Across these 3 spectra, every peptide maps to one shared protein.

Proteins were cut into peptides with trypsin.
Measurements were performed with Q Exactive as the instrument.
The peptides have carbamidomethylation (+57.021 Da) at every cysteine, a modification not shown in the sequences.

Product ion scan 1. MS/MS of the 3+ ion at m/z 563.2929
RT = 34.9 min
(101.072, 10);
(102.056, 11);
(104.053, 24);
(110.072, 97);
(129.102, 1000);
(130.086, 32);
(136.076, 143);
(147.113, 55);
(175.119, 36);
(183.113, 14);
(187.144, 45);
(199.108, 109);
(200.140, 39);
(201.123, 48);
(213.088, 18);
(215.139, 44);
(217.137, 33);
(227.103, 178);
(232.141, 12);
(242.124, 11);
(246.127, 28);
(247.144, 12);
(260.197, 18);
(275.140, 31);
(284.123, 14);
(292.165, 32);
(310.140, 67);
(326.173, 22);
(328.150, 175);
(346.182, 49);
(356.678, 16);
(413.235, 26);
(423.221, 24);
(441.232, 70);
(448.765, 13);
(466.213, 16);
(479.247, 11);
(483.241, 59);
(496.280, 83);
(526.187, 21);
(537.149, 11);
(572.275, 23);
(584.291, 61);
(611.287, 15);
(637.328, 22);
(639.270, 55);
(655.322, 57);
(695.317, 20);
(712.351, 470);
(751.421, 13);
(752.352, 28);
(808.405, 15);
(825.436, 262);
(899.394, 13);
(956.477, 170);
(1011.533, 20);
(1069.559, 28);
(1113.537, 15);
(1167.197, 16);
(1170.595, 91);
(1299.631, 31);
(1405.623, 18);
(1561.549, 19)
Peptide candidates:
* YKPETLMIGATHNGR (0.98)
Labelled peaks: {"immonium E": 102.056, "immonium M": 104.053, "immonium H": 110.072, "immonium Y": 136.076, "y1": 175.119, "int TL-CO": 187.144, "int PE-CO": 199.108, "int TL": 215.139, "int PE": 227.103, "y2": 232.141, "y4++": 242.124, "b2-NH3": 275.140, "b2": 292.165, "int PET-H2O": 310.140, "int PET": 328.150, "y3": 346.182, "y7++": 356.678, "b7-H2O++": 423.221, "int PETL": 441.232, "y4-NH3": 466.213, "y4": 483.241, "int PETLM": 572.275, "y5": 584.291, "y6-H2O": 637.328, "y6": 655.322, "y7-NH3": 695.317, "y7": 712.351, "y8-NH3": 808.405, "y8": 825.436, "y9": 956.477, "y10": 1069.559, "y11": 1170.595, "y12": 1299.631}

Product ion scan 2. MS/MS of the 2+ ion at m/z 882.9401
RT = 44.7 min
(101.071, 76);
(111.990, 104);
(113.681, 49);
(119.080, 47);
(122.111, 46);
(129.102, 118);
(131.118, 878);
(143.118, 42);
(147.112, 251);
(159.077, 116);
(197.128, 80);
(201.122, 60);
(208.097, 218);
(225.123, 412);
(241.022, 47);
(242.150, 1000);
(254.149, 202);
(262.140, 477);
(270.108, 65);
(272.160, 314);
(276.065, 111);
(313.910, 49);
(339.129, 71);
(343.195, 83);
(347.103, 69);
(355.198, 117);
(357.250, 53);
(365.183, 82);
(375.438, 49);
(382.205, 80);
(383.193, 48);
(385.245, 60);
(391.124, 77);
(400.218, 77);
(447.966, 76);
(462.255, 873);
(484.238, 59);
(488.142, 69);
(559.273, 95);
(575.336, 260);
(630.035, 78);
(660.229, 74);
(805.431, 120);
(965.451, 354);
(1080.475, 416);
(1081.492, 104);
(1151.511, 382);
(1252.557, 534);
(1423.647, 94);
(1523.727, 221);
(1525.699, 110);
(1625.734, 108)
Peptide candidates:
* LQTGLTADCTEISIDK (0.99)
Labelled peaks: {"immonium Q": 101.071, "y1-H2O": 129.102, "y1": 147.112, "int TG": 159.077, "int IS": 201.122, "b2-NH3": 225.123, "b2": 242.150, "int TGL-H2O": 254.149, "y2": 262.140, "int TGL": 272.160, "int DC": 276.065, "b3": 343.195, "int ADC": 347.103, "b4-H2O": 382.205, "b4-NH3": 383.193, "int CTE": 391.124, "b4": 400.218, "y4": 462.255, "y5": 575.336, "y7": 805.431, "y8": 965.451, "y9": 1080.475, "y10": 1151.511, "y11": 1252.557, "y14": 1523.727}

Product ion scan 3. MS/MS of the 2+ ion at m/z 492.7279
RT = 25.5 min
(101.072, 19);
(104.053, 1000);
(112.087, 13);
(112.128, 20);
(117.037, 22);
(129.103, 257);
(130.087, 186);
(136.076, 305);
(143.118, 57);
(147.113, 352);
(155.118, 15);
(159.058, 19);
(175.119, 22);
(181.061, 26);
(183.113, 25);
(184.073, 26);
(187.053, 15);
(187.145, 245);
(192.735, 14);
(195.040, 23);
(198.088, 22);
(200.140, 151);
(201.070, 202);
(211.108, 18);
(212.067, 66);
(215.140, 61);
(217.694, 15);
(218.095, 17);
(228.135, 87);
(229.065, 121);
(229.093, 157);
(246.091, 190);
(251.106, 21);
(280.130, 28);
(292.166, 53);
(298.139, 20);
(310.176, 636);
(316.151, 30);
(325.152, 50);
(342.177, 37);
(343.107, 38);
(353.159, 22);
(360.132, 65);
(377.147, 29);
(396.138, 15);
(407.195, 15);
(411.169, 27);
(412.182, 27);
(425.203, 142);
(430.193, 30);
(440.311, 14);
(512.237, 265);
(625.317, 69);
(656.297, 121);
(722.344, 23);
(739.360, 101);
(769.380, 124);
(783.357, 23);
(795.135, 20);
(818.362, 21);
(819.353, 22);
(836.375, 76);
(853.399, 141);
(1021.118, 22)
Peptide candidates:
* MNNLSDYK (0.99)
Labelled peaks: {"immonium M": 104.053, "y1-H2O": 129.103, "y1-NH3": 130.087, "immonium Y": 136.076, "y1": 147.113, "int NL-CO": 200.140, "a2": 218.095, "int NL": 228.135, "b2-NH3": 229.065, "int NN": 229.093, "b2": 246.091, "y2-H2O": 292.166, "int LSD-H2O": 298.139, "y2": 310.176, "int LSD": 316.151, "int NNL": 342.177, "b3-NH3": 343.107, "b3": 360.132, "y3-H2O": 407.195, "y3": 425.203, "int NLSD": 430.193, "y4": 512.237, "y5": 625.317, "y6-NH3": 722.344, "y6": 739.360, "y7-NH3": 836.375, "y7": 853.399}

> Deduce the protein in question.
Electron transfer flavoprotein subunit alpha (TPE_1253, S5ZZM0, Treponema pedis).

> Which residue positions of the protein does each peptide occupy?
MNNLSDYK (1-8), YKPETLMIGATHNGR (94-108), LQTGLTADCTEISIDK (118-133).

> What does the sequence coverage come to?
Sequence coverage is 12% (39 of 336 residues).